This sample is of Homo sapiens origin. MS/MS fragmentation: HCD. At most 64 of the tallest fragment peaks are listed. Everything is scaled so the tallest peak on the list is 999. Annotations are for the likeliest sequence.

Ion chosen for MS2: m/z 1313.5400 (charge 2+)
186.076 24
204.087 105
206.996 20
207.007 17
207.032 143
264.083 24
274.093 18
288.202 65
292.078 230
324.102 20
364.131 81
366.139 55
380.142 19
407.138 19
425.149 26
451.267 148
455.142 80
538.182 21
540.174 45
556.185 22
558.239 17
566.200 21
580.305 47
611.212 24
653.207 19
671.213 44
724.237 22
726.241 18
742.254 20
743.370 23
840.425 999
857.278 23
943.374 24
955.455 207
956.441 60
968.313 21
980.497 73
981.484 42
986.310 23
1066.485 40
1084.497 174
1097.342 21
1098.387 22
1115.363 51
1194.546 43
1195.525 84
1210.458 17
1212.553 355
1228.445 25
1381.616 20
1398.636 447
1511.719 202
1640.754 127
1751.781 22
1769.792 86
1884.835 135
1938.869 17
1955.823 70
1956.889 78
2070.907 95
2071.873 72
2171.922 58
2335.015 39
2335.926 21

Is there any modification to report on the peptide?
Modified: yes (carbamidomethylation on C2).

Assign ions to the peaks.
288.202 y2
451.267 y3
580.305 y4
743.370 y5
840.425 y6
955.455 y7
1084.497 y8
1212.553 y9
1398.636 y10
1511.719 y11
1640.754 y12
1769.792 y13
1884.835 y14
2070.907 y16
2171.922 y17
2335.015 y18
292.078 b2
455.142 b3
556.185 b4
671.213 b5
742.254 b6
857.278 b7
986.310 b8
1115.363 b9
1228.445 b10
1066.485 y8-H2O
1194.546 y9-H2O
1195.525 y9-NH3
1381.616 y10-NH3
1751.781 y13-H2O
1938.869 y15-NH3
538.182 b4-H2O
653.207 b5-H2O
724.237 b6-H2O
968.313 b8-H2O
1097.342 b9-H2O
1210.458 b10-H2O
264.083 a2
324.102 internal-C[Carbamidomethyl]Y
380.142 internal-YTD
407.138 internal-C[Carbamidomethyl]YT-H2O
425.149 internal-C[Carbamidomethyl]YT
540.174 internal-C[Carbamidomethyl]YTD

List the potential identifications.
MC[Carbamidomethyl]YTDADEELWQEDPYEYIR
P(correct): 0.99

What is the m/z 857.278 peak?
Ion: b7. m/z: 857.278. Corresponds to the first 7 residues (MCYTDAD), charge 1+.

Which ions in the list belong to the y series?
y2, y3, y4, y5, y6, y7, y8, y9, y10, y11, y12, y13, y14, y16, y17 and y18.

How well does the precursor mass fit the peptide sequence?
Error in ppm: -0.8 (calculated m/z 1313.5411).